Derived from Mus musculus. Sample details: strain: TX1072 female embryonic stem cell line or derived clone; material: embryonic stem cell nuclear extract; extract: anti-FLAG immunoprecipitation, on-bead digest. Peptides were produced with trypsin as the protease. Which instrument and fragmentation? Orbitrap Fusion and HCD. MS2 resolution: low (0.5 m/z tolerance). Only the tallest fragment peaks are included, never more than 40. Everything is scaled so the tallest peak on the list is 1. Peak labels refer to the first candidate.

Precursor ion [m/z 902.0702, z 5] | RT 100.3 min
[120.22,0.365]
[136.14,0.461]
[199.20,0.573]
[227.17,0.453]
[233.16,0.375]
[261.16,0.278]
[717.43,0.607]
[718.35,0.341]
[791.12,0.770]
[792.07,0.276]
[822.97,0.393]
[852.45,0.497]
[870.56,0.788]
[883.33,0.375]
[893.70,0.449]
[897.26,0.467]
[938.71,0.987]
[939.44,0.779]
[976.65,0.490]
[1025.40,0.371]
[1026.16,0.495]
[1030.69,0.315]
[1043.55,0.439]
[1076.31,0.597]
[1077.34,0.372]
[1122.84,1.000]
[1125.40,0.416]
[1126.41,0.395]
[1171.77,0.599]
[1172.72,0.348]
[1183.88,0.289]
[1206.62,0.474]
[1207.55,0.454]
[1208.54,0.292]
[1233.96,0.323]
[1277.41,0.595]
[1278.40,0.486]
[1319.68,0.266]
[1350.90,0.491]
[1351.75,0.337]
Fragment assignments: imm(F) (120.22), imm(Y) (136.14), a2 (199.20), b2 (227.17), b12++ (717.43), b13++ (791.12), y22+++ (822.97), y8 (870.56), y25+++ (938.71), b9 (1043.55), y19++ (1076.31), b10 (1206.62), b10 M+1 (1207.55), y22++ (1233.96), y23++ (1277.41), b11 (1319.68), y24++ or y35+++ (1350.90)
Proposed sequence: ILDDVKEDDYLNFILFSTDVTTWKDHLVQATPANLKEAK
Certainty: 0.90
Calculated monoisotopic mass: 4505.3006 Da
Mass error: +3.1 ppm
Share of listed intensity explained: 47%
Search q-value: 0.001
Protein: Inter-alpha-trypsin inhibitor heavy chain H3 (Itih3, Q61704)
Protein's organism: Mus musculus
Observed mass: 4505.315 Da